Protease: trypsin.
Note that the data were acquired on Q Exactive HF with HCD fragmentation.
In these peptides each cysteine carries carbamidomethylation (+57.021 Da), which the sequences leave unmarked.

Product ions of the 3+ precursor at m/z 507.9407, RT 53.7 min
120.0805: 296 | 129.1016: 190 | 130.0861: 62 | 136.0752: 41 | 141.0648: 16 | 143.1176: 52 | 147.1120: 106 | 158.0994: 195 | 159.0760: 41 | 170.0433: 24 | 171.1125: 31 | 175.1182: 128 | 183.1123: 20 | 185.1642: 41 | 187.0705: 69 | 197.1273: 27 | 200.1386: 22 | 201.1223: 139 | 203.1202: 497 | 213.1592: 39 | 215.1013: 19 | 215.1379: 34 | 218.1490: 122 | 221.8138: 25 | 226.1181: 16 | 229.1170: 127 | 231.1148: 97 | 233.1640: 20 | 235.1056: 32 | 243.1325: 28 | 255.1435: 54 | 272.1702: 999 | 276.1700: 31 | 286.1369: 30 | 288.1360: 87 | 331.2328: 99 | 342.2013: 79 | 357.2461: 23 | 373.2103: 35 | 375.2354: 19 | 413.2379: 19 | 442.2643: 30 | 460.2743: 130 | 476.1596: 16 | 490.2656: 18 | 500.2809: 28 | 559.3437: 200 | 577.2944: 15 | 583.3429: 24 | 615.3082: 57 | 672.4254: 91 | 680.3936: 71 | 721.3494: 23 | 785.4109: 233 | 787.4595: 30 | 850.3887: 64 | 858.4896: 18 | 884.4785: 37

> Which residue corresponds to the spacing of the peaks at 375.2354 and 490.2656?
The peaks are 115.0302 apart, matching aspartate (D) with residue mass 115.0269.

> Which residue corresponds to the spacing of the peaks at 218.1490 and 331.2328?
For a gap of 113.0838, the match is leucine or isoleucine (L/I), with residue mass 113.0841.

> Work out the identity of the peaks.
{"imm(F)": 120.08, "y1-H2O": 129.10, "y1-NH3": 130.09, "y1": 147.11, "y2-H2O": 200.14, "y2-NH3": 201.12, "y2": 218.15, "b2": 276.17, "y3": 331.23, "EIV internal": 342.20, "b3": 375.24, "VELA internal": 413.24, "y4-H2O": 442.26, "y4": 460.27, "b4": 490.27, "y5": 559.34, "b5": 577.29, "y12-NH3²⁺": 615.31, "y6": 672.43, "b7": 721.35, "b8": 850.39, "y8": 858.49}

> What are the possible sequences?
1. FKVDSSGEIVELAK | 99%